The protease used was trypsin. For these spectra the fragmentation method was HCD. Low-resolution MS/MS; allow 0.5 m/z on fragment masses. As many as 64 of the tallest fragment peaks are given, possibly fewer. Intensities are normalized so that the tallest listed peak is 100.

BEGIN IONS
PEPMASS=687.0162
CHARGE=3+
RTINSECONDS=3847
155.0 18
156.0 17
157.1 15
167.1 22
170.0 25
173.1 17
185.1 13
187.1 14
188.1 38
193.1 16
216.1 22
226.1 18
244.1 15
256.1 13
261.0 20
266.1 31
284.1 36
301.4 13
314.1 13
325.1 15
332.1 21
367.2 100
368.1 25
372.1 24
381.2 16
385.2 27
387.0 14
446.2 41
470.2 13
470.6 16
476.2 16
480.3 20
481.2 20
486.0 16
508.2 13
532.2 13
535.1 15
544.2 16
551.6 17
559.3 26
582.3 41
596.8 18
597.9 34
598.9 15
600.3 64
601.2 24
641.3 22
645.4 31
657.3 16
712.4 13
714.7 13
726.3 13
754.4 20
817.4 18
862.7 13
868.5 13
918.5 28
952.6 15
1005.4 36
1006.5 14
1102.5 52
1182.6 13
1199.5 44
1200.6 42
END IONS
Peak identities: 600.3 = y11^2+ or b6 | 1102.5 = y10 | 1199.5 = y11 | 446.2 = y4 | 582.3 = b6-18 | 188.1 = a2 | 1005.4 = y9 | 918.5 = y8 | 559.3 = y5 | 372.1 = a4 | 216.1 = b2 | 332.1 = y3 | 261.0 = y2 | 817.4 = y7 | 551.6 = y10^2+ | 244.1 = y2-17 | 1006.5 = y9 isotope | 314.1 = y3-18
First choice: [Carbamidomethyl]-SAPSVTLFPPSTEELNANK, leaning